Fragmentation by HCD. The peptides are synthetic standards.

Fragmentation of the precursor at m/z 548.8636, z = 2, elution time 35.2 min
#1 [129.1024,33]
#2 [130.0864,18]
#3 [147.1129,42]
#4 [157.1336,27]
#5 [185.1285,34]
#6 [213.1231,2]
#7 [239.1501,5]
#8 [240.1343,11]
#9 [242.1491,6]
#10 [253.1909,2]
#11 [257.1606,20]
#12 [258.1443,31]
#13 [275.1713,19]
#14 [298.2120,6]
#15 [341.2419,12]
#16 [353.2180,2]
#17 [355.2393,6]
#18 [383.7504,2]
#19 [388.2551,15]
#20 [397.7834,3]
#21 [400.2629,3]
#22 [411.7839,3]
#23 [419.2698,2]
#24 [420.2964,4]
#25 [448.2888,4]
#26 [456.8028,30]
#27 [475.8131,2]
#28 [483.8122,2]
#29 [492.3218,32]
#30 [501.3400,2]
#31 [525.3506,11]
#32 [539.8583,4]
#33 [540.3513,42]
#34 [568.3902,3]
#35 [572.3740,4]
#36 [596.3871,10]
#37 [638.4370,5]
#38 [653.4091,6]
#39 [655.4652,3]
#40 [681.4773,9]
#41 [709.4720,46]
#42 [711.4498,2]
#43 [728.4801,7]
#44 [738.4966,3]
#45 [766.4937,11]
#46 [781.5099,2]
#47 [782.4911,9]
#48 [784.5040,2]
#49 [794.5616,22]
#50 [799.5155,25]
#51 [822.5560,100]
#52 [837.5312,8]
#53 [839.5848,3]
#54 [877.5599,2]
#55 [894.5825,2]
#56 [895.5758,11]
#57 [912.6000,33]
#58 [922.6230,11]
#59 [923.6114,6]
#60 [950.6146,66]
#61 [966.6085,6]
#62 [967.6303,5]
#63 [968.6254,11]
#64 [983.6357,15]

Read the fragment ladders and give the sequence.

The precursor, m/z 548.8636 with charge state 2+, has neutral mass 1095.713 Da.

Series: y; read from: C-terminus; start: water plus a proton (19.018):
y1 147.1129: +128.0951 = K
y2 275.1713: +128.0584 = Q
y3 388.2551: +113.0838 = L/I
y4 501.3400: +113.0849 = L/I
y5 572.3740: +71.0340 = A
y6 728.4801: +156.1061 = R
y7 799.5155: +71.0354 = A
y8 912.6000: +113.0845 = L/I
y9 983.6357: +71.0357 = A
What is left from the last y ion to MH+: 113.08 = L/I

b ladder as read from the N-terminus, with a proton (1.007) as the base:
b2 185.1285: +184.1212 = a gap that fits A + L/I (order open)
b3 298.2120: +113.0835 = L/I
b5 525.3506: +227.1386 = a gap that fits A + R, or L/I + N, or Q + V (order open)
b6 596.3871: +71.0365 = A
b7 709.4720: +113.0849 = L/I
b8 822.5560: +113.0840 = L/I
b9 950.6146: +128.0586 = Q
From the end of the b ladder to the whole peptide (MH+, less water): 128.09 = K

The matching peptide is LAIARALLQK; 1095.713 Da is its calculated mass. The steps do not tell L from I, so the letters chosen there are not shown by the ladders.

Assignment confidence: 99%
Identified fragments: 147.1129 -> y1 +K, 275.1713 -> y2 +Q, 388.2551 -> y3 +L, 501.3400 -> y4 +L, 572.3740 -> y5 +A, 728.4801 -> y6 +R, 799.5155 -> y7 +A, 400.2629 -> y7 2+, 912.6000 -> y8 +I, 456.8028 -> y8 2+, 983.6357 -> y9 +A, 492.3218 -> y9 2+, 185.1285 -> b2 +LA, 298.2120 -> b3 +I, 525.3506 -> b5 +AR, 596.3871 -> b6 +A, 709.4720 -> b7 +L, 355.2393 -> b7 2+, 822.5560 -> b8 +L, 411.7839 -> b8 2+, 950.6146 -> b9 +Q, 475.8131 -> b9 2+, 129.1024 -> y1-H2O, 130.0864 -> y1-NH3, 257.1606 -> y2-H2O, 258.1443 -> y2-NH3, 711.4498 -> y6-NH3, 782.4911 -> y7-NH3, 895.5758 -> y8-NH3, 448.2888 -> y8-NH3 2+, 966.6085 -> y9-NH3, 483.8122 -> y9-NH3 2+, 157.1336 -> a2, 568.3902 -> a6, 681.4773 -> a7, 794.5616 -> a8, 922.6230 -> a9, 539.8583 -> parent-H2O 2+, 540.3513 -> parent-NH3 2+, 242.1491 -> internal-LQ